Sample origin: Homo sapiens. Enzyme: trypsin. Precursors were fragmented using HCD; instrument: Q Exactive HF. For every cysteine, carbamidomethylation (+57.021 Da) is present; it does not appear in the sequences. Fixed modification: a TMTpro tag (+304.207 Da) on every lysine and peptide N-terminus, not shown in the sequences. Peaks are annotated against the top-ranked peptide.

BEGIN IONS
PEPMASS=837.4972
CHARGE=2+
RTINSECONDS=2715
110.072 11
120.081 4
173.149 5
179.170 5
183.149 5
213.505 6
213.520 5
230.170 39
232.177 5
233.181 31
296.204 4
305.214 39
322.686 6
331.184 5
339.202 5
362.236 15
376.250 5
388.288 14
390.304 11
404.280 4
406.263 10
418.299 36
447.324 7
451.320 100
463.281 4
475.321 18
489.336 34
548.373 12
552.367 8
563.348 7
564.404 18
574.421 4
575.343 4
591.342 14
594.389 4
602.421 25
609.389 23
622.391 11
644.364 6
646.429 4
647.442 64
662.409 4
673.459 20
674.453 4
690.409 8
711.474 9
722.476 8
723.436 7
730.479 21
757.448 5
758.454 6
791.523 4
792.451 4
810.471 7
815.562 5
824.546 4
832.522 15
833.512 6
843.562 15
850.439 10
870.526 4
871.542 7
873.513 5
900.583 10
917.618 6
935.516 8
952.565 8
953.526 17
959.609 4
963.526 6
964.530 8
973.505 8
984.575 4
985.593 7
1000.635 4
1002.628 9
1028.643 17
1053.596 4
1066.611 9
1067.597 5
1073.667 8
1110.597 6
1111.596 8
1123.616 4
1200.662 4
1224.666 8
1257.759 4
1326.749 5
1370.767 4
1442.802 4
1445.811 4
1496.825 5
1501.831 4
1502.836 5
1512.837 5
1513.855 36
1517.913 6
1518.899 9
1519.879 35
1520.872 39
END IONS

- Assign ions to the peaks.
  * 120.081 = imm. F
* 305.214 = tag ion
* 406.263 = b1
* 451.320 = y1
* 463.281 = b2
* 563.348 = a3
* 564.404 = y2
* 591.342 = b3
* 690.409 = b4
* 711.474 = y3
* 824.546 = y4
* 850.439 = b5
* 963.526 = b6
* 984.575 = y5
* 1110.597 = b7
* 1111.596 = b7 13C

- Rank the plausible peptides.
  TGQVCLFLK
ID confidence: near certain, 99%
Probably co-isolated: LALAGIGQPVK [z=2] - b2 489.336, b3 602.421, y3 647.442, b4 673.459, b5 730.479, y5 832.522, b6 843.562, b7 900.583, y7 1002.628, b8 1028.643, y8 1073.667